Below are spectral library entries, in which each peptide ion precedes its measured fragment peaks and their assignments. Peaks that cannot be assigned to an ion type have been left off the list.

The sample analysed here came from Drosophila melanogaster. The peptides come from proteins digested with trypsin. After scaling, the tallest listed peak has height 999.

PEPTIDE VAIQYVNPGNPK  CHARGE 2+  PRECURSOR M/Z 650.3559
129.102	316	y(1)-H2O
136.076	204	immonium Y
147.113	166	y(1)
171.113	448	b(2)
244.167	407	y(2)
512.286	999	y(5)
557.303	270	b(5)-H2O
609.299	278	y(6)-NH3
626.327	333	y(6)
725.398	527	y(7)
888.460	945	y(8)
1016.526	418	y(9)
P(correct): 99%

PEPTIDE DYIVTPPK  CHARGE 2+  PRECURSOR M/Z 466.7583
129.103	97	y(1)-H2O
130.087	40	y(1)-NH3
136.076	172	immonium Y
147.113	97	y(1)
171.113	38	internal-TP-CO
173.129	19	internal-VT-CO
183.113	16	internal-VT-H2O
185.165	57	internal-IV-CO
195.114	21	internal-PP
199.109	49	internal-TP
201.124	126	internal-VT
213.124	19	y(4)-NH3^2
213.161	40	internal-IV
226.156	46	y(2)-H2O
244.167	231	y(2)
249.161	30	internal-YI-CO
251.104	953	a(2)
261.088	19	b(2)-H2O
277.157	19	internal-YI
279.099	268	b(2)
323.209	45	y(3)-H2O
341.221	999	y(3)
392.184	49	b(3)
424.258	33	y(4)-H2O
442.269	219	y(4)
523.328	47	y(5)-H2O
541.337	144	y(5)
654.423	230	y(6)
P(correct): 99%

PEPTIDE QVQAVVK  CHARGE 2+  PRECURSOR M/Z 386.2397
129.103	597	y(1)-H2O
130.087	576	y(1)-NH3
147.113	942	y(1)
200.140	321	a(2)
210.125	268	b(2)-H2O
211.108	231	b(2)-NH3
228.135	169	b(2)
228.172	97	y(2)-H2O
229.156	73	y(2)-NH3
246.182	773	y(2)
299.173	435	internal-VQA
338.184	409	b(3)-H2O
339.168	550	b(3)-NH3
345.251	178	y(3)
377.236	151	precursor-H2O^2
398.242	96	internal-VQAV
409.221	999	b(4)-H2O
416.288	376	y(4)
508.289	448	b(5)-H2O
527.321	421	y(5)-NH3
544.346	178	y(5)
607.359	51	b(6)-H2O
P(correct): 99%